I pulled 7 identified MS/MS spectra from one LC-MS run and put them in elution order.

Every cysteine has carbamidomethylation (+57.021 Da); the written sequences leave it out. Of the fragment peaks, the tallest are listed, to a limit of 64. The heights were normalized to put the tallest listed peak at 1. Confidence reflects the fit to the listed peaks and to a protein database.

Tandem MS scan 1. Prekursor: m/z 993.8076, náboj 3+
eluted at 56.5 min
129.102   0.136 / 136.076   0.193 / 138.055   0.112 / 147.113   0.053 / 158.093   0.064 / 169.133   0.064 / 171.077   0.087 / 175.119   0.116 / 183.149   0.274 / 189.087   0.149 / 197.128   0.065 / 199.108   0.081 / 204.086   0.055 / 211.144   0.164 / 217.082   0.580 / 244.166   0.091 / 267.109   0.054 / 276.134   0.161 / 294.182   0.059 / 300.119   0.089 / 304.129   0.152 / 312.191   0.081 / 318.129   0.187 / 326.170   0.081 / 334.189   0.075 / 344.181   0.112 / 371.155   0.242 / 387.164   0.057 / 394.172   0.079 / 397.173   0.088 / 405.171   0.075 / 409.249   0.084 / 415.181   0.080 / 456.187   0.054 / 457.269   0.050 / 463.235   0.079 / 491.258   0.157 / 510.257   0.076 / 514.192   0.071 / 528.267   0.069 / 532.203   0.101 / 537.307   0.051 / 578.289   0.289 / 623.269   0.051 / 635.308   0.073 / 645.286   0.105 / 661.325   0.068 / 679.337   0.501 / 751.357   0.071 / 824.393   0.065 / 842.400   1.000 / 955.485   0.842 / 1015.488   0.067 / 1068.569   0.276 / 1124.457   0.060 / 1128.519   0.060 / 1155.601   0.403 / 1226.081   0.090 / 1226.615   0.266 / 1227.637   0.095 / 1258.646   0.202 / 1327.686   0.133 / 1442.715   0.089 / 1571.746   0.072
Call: TDTPLPVHECKEEDTASIIYTSGTTGR as its M+1 isotope (99%)
Fragment matches: 175.119: y1, 491.258: y5, 578.289: y6, 679.337: y7, 842.400: y8, 955.485: y9, 1068.569: y10, 1155.601: y11, 1327.686: y13, 1442.715: y14, 1571.746: y15, 1226.081: y22^2, 217.082: b2, 318.129: b3, 415.181: b4, 528.267: b5, 158.093: y1-NH3, 661.325: y7-H2O, 824.393: y8-H2O, 300.119: b3-H2O, 397.173: b4-H2O, 510.257: b5-H2O, 189.087: a2, 169.133: internal PV-CO, 183.149: internal PL-CO, 197.128: internal PV, 199.108: internal TP, 211.144: internal PL, 267.109: internal HE, 294.182: internal TPL-H2O, 312.191: internal TPL, 334.189: internal PVH, 751.357: internal PVHECK, 136.076: imm(Y)

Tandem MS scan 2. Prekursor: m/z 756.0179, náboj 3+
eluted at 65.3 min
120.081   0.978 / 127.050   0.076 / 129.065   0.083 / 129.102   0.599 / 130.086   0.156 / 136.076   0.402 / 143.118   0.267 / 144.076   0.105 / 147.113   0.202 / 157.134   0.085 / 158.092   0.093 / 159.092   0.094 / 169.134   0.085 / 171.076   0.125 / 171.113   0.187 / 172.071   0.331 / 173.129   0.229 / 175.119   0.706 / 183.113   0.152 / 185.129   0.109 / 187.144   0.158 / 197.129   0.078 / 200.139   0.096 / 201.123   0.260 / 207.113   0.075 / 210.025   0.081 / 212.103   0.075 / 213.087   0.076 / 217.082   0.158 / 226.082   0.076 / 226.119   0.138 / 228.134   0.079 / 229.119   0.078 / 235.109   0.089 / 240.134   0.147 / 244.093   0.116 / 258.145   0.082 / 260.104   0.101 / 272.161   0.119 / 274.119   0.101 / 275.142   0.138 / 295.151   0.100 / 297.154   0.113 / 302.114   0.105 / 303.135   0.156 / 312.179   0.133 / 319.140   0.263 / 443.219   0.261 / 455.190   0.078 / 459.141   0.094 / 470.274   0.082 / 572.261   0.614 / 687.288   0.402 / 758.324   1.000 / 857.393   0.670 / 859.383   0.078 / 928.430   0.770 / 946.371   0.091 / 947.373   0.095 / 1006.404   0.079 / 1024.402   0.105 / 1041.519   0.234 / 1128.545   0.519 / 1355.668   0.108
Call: NGFSM(+15.99)QTGAGGISLAVADEMHR as its M+1 isotope (99%)
Fragment matches: 175.119: y1, 312.179: y2, 443.219: y3, 572.261: y4, 687.288: y5, 758.324: y6, 857.393: y7, 928.430: y8, 1041.519: y9, 1128.545: y10, 1355.668: y13, 172.071: b2, 319.140: b3, 158.092: y1-NH3, 295.151: y2-NH3, 302.114: b3-NH3, 1006.404: b11-H2O, 144.076: a2, 129.065: internal GA, 143.118: internal GI-CO, 157.134: internal LA-CO, 171.113: internal GI, 173.129: internal IS-CO, 183.113: internal IS-H2O, 185.129: internal LA, 201.123: internal IS, 207.113: internal FS-CO, 228.134: internal GGI, 235.109: internal FS, 240.134: internal GIS-H2O, 258.145: internal GIS, 272.161: internal SLA, 120.081: imm(F)

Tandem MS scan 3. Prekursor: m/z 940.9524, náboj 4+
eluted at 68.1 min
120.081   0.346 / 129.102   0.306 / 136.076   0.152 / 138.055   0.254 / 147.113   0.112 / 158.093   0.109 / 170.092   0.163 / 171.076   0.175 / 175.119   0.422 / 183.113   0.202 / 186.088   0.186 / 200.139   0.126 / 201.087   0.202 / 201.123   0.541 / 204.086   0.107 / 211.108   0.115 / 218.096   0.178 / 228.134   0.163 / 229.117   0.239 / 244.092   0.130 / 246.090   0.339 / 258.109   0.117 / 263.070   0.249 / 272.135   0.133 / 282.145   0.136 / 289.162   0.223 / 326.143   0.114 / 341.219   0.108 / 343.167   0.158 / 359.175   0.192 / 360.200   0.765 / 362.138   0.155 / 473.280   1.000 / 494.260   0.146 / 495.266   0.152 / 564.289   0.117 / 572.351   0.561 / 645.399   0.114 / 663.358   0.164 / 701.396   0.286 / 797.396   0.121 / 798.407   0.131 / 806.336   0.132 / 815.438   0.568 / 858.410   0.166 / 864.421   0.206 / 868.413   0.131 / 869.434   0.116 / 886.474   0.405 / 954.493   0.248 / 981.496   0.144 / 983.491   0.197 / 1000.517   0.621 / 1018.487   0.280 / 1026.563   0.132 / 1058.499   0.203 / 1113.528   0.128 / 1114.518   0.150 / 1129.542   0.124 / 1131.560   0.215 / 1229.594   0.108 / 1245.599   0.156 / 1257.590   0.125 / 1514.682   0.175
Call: EVAEGKFDKEFVVDM(+15.99)IQGGAGTSTNMNANEVIANR as its M+3 isotope (85%); else something unlisted (15%)
Fragment matches: 175.119: y1, 289.162: y2, 360.200: y3, 473.280: y4, 572.351: y5, 701.396: y6, 815.438: y7, 886.474: y8, 1000.517: y9, 1131.560: y10, 1245.599: y11, 229.117: b2, 797.396: b14^2, 158.093: y1-NH3, 272.135: y2-NH3, 798.407: y7-NH3, 983.491: y9-NH3, 211.108: b2-H2O, 282.145: b3-H2O, 201.123: a2, 186.088: internal QG, 201.087: internal AE, 218.096: internal NM-CO, 244.092: internal NE, 246.090: internal NM, 258.109: internal AEG, 263.070: internal DM(+15.99), 362.138: internal VDM(+15.99), 120.081: imm(F)

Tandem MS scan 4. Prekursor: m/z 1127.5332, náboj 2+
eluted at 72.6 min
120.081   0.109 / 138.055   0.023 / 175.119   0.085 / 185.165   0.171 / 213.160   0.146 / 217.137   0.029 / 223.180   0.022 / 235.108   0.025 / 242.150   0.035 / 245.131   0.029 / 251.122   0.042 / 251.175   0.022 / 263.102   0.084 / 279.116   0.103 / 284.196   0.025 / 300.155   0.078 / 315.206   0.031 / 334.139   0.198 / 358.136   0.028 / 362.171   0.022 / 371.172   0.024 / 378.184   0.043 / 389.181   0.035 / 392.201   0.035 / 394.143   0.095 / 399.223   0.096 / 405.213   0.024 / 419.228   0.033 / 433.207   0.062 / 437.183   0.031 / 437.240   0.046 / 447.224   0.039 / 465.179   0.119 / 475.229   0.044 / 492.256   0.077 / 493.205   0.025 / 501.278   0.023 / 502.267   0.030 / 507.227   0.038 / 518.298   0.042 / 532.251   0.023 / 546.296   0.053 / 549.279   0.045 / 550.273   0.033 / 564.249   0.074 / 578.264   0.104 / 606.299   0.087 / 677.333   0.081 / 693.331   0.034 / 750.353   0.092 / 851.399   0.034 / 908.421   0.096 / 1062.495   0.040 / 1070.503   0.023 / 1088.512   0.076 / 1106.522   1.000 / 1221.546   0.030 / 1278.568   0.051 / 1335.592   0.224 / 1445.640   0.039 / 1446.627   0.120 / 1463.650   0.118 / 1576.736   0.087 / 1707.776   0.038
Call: VIADFMIQGGDPTGTGSGGPGYR as its M+1 isotope (99%)
Fragment matches: 175.119: y1, 492.256: y4, 549.279: y5, 606.299: y6, 693.331: y7, 750.353: y8, 851.399: y9, 908.421: y10, 1106.522: y12, 1221.546: y13, 1278.568: y14, 1335.592: y15, 1463.650: y16, 1576.736: y17, 1707.776: y18, 213.160: b2, 284.196: b3, 399.223: b4, 546.296: b5, 677.333: b6, 475.229: y4-NH3, 532.251: y5-NH3, 1088.512: y12-H2O, 1445.640: y16-H2O, 1446.627: y16-NH3, 185.165: a2, 518.298: a5, 217.137: internal MI-CO, 235.108: internal DF-CO, 242.150: internal IQ, 245.131: internal MI, 251.122: internal FM-CO, 263.102: internal DF, 279.116: internal FM, 300.155: internal IAD, 334.139: internal ADF, 358.136: internal QGGD, 392.201: internal FMI, 394.143: internal DFM, 447.224: internal IADF, 465.179: internal ADFM, 507.227: internal DFMI, 120.081: imm(F)

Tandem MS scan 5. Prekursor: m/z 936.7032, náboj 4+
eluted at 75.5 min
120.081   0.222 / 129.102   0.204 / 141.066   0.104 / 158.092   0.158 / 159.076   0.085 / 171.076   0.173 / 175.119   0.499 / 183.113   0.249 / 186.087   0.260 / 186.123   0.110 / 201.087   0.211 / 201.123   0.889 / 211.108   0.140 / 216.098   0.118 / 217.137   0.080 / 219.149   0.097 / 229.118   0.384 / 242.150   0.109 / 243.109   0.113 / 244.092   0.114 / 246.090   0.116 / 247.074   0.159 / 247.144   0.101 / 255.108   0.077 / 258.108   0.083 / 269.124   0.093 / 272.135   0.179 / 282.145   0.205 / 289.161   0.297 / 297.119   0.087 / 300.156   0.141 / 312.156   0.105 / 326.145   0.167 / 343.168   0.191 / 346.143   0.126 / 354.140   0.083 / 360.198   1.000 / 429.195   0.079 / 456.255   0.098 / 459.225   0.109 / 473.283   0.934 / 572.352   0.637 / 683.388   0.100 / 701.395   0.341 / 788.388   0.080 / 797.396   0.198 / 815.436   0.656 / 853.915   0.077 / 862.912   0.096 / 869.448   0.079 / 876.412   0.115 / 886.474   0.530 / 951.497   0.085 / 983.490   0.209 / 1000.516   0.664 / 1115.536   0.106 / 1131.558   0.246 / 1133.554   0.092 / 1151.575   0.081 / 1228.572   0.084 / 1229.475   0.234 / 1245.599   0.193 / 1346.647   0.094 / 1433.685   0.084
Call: EVAEGKFDKEFVVDMIQGGAGTSTNMNANEVIANR as its M+2 isotope (98%)
Fragment matches: 175.119: y1, 289.161: y2, 360.198: y3, 473.283: y4, 572.352: y5, 701.395: y6, 815.436: y7, 886.474: y8, 1000.516: y9, 1131.558: y10, 1245.599: y11, 1346.647: y12, 1433.685: y13, 229.118: b2, 300.156: b3, 429.195: b4, 876.412: b8, 1133.554: b10, 797.396: b14^2, 862.912: b15^2, 983.490: b17^2, 158.092: y1-NH3, 272.135: y2-NH3, 456.255: y4-NH3, 683.388: y6-H2O, 869.448: y8-NH3, 1228.572: y11-NH3, 211.108: b2-H2O, 282.145: b3-H2O, 1115.536: b10-H2O, 788.388: b14-H2O^2, 853.915: b15-H2O^2, 201.123: a2, 141.066: internal GT-H2O, 159.076: internal GT, 186.087: internal QG, 186.123: internal GK, 201.087: internal AE, 216.098: internal TN, 219.149: internal FV-CO, 242.150: internal IQ, 243.109: internal QGG, 244.092: internal NE, 246.090: internal NM, 247.074: internal DM, 247.144: internal FV, 258.108: internal AEG, 346.143: internal VDM, 459.225: internal VDMI, 120.081: imm(F)

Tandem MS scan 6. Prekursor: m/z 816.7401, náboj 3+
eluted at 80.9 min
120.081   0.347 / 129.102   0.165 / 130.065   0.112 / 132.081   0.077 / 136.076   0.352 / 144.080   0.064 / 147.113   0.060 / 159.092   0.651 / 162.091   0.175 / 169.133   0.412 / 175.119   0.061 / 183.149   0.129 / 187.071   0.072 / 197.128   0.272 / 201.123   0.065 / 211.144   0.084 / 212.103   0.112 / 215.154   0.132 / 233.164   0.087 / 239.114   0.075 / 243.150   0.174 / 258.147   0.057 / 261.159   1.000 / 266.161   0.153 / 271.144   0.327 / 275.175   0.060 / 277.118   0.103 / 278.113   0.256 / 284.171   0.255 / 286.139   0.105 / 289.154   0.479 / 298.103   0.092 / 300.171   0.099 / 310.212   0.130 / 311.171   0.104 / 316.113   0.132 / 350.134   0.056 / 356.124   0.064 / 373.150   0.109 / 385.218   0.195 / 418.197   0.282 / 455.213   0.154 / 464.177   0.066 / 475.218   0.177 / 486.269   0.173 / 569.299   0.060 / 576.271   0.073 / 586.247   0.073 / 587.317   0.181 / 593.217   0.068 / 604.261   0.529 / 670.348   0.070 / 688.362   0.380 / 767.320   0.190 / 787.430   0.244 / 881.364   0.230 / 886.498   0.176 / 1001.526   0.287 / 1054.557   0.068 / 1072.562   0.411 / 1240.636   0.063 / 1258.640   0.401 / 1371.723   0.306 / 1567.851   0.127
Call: (+42.01)-VFEGEYNPVLWADVVTTTTHK (90%)
Fragment matches: 147.113: y1, 284.171: y2, 385.218: y3, 486.269: y4, 587.317: y5, 688.362: y6, 787.430: y7, 886.498: y8, 1001.526: y9, 1072.562: y10, 1258.640: y11, 1371.723: y12, 1567.851: y14, 289.154: b2, 418.197: b3, 475.218: b4, 604.261: b5, 767.320: b6, 881.364: b7, 129.102: y1-H2O, 266.161: y2-H2O, 569.299: y5-H2O, 670.348: y6-H2O, 1054.557: y10-H2O, 1240.636: y11-H2O, 271.144: b2-H2O, 586.247: b5-H2O, 261.159: a2, 169.133: internal PV-CO, 187.071: internal EG, 197.128: internal PV, 201.123: internal VT, 212.103: internal NP, 239.114: internal TH, 277.118: internal FE, 278.113: internal YN, 286.139: internal ADV, 298.103: internal EGE-H2O, 300.171: internal LW, 310.212: internal PVL, 311.171: internal NPV, 316.113: internal EGE, 350.134: internal GEY, 373.150: internal WAD, 464.177: internal GEYN, 120.081: imm(F), 136.076: imm(Y), 159.092: imm(W)

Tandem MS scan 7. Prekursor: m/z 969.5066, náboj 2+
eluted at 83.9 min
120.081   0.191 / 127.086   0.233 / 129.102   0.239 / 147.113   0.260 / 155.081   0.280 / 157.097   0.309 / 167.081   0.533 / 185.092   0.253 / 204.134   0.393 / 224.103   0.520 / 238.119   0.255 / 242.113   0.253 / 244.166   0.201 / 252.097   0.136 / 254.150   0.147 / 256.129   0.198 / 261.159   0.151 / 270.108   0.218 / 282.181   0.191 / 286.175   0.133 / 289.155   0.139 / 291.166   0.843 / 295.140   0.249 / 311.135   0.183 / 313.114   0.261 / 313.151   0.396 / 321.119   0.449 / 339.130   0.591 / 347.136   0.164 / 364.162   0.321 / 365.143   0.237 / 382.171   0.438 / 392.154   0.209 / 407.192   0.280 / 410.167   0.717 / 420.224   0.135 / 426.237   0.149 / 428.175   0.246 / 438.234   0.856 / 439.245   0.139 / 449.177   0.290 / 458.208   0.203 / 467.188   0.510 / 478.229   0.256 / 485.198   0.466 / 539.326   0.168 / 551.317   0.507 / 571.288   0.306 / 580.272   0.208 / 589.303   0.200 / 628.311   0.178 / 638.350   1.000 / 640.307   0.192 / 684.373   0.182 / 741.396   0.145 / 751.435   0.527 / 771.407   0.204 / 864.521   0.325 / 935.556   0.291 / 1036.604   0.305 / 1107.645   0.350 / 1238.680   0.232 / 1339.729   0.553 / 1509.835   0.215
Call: DGPSAGITMATALLSLFSGK as its M+1 isotope (99%)
Fragment matches: 147.113: y1, 204.134: y2, 291.166: y3, 438.234: y4, 551.317: y5, 638.350: y6, 751.435: y7, 864.521: y8, 935.556: y9, 1036.604: y10, 1107.645: y11, 1238.680: y12, 1339.729: y13, 1509.835: y15, 270.108: b3, 428.175: b5, 485.198: b6, 129.102: y1-H2O, 420.224: y4-H2O, 252.097: b3-H2O, 339.130: b4-H2O, 410.167: b5-H2O, 467.188: b6-H2O, 580.272: b7-H2O, 242.113: a3, 127.086: internal GP-CO, 155.081: internal GP, 157.097: internal PS-CO, 167.081: internal PS-H2O, 185.092: internal PS, 238.119: internal PSA-H2O, 256.129: internal PSA, 261.159: internal LF, 286.175: internal TAL, 313.151: internal GPSA, 426.237: internal PSAGI, 120.081: imm(F)

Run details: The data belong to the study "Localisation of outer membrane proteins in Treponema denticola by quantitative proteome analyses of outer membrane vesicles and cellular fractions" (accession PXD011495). The sample originates from Treponema denticola ATCC 35405. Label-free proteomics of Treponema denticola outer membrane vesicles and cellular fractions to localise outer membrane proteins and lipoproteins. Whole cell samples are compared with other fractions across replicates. Experimental condition: strain: ATCC 35405. The protein sample was treated with trypsin for digestion. The peptides were measured on Q Exactive.